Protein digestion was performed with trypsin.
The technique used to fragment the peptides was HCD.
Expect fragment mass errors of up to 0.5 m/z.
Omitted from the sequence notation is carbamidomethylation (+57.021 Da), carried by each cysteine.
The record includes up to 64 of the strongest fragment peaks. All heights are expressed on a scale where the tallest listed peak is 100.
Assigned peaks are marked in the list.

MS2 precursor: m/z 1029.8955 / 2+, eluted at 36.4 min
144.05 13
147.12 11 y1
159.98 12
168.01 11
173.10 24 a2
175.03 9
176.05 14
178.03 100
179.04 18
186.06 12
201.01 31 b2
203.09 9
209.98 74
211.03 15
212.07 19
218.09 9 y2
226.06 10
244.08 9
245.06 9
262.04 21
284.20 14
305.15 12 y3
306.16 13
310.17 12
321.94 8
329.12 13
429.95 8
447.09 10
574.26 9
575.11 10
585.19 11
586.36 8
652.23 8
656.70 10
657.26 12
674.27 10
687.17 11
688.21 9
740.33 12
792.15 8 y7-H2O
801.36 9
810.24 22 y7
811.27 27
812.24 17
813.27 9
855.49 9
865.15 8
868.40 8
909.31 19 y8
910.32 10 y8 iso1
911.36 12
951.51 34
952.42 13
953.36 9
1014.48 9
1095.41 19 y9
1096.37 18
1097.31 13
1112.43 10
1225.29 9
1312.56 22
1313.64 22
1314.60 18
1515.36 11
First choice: VTGQCCEEWVCDDDSAK, 0.90
Modified residues: only the fixed ones | Molecular formula: C81H123N23O34S3 | Error: -0.0 ppm | Matched intensity: 17% | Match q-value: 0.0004